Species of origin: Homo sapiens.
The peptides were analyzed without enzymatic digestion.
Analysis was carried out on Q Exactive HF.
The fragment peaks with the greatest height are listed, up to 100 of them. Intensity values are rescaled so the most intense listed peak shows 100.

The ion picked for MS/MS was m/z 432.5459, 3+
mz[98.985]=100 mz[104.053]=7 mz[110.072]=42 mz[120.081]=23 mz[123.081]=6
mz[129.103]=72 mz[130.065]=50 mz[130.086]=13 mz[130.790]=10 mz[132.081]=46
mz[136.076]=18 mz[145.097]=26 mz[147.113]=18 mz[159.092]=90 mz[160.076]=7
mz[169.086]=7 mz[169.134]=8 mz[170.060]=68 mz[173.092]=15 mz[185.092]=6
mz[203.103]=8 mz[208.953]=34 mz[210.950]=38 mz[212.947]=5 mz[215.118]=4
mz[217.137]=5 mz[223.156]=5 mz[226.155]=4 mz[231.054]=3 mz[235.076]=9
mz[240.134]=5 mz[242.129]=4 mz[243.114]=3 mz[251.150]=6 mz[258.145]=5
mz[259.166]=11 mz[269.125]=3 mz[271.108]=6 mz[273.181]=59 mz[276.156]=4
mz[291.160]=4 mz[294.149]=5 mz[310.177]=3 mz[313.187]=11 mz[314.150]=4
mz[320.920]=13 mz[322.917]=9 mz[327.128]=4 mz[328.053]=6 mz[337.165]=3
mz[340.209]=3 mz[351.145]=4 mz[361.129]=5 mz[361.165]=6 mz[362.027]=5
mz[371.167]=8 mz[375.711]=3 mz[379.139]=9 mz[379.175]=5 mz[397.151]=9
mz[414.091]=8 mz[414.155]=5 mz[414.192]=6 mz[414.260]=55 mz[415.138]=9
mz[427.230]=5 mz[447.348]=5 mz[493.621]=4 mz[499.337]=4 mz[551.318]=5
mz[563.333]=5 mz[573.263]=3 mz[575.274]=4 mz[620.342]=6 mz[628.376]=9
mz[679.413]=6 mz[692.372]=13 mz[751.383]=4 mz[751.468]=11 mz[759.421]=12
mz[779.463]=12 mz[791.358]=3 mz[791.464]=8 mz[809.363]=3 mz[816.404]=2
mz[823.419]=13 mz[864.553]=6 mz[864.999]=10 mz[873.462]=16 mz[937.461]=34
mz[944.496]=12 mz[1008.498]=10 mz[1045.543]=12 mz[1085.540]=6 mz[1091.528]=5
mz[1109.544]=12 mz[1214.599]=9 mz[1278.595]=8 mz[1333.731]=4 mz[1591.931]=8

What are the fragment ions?
y1 147.113, y2 294.149, y4 563.333, y5 692.372, y6 823.419, y7 937.461, y8 1008.498, y9 1109.544, y1-H2O 129.103, y1-NH3 130.086, y4-CH4SO 499.337, y5-CH4SO 628.376, y6-CH4SO 759.421, y7-CH4SO 873.462, y8-CH4SO 944.496, y9-CH4SO 1045.543, y9-H2O 1091.528, imm M 104.053, imm W 159.092

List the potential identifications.
WTANMERIM[+15.9949]K, high

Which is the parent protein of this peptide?
Putative heat shock protein HSP 90-alpha A4 (HSP90AA4P, Q58FG1), residues 294 to 303; number of other genes with the same peptide: 2.

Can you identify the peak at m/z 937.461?
Assignment for m/z 937.461: y7, i.e. the last 7 residues (NMERIMK), charge 1+.

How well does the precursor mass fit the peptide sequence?
The calculated m/z comes out at 432.5460, for an error of -0.3 ppm.